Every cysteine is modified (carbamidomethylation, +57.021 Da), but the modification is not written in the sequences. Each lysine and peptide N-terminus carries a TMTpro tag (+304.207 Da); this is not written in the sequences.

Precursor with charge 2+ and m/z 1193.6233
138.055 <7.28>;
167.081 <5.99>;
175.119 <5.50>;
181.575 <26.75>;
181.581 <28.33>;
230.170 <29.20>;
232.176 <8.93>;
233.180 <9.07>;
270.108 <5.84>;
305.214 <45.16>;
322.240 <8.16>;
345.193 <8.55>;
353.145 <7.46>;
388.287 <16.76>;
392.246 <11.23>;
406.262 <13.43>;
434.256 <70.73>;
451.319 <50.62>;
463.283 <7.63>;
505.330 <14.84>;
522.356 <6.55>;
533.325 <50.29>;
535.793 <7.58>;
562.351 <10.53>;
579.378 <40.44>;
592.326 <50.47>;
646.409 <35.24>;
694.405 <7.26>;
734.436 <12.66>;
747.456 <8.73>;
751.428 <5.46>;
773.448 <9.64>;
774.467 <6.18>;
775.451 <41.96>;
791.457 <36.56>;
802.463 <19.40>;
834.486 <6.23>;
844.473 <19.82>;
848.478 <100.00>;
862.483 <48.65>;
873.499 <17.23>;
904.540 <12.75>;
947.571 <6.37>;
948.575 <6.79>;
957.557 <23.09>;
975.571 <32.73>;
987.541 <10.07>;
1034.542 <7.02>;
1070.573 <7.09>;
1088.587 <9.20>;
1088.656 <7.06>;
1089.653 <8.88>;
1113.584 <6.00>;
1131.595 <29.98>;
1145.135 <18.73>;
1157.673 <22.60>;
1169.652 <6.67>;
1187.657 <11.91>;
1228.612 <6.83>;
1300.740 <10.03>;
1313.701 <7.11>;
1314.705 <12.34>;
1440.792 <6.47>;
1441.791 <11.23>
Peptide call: EVLESILS[+79.9663]PGEPGDQK
Est. probability: 99%
Other candidates: none
PTMs: phosphorylation on S8; Molecular formula: C89[13C]14H171N20[15N]4O37P; Theoretical neutral mass: 2385.2326 Da; Precursor mass error: -0.2 ppm; Matched intensity: 62%; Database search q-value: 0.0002; Species: Mus musculus; Measured neutral mass: 2385.232 Da
Fragment assignments: int(PGD) at 270.11 | whole tag at 305.21 | a1 at 406.26 | b1 at 434.26 | y1 at 451.32 | a2 at 505.33 | b2 at 533.33 | y2-NH3 at 562.35 | y2 at 579.38 | b3 at 646.41 | y3 at 694.41 | a4 at 747.46 | y4 at 751.43 | b4 at 775.45 | a5 at 834.49 | b5-H2O at 844.47 | y5 at 848.48 | b5 at 862.48 | a6 at 947.57 | a6 isotope at 948.58 | b6-H2O at 957.56 | b6 at 975.57 | y7 at 1034.54 | b7 at 1088.66 | b7 isotope at 1089.65 | y8-H2O at 1113.58 | y8 at 1131.60 | b8-H3PO4 at 1157.67 | y10-H3PO4 at 1313.70 | b11-H3PO4 at 1440.79 | b11-H3PO4 isotope at 1441.79

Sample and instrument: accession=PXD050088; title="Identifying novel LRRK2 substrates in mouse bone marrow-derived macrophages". The specimen is from Mus musculus. Conditions of this sample: material: bone marrow-derived macrophages. Proteins were proteolysed with trypsin. Acquisition details: instrument Orbitrap Eclipse, fragmentation HCD.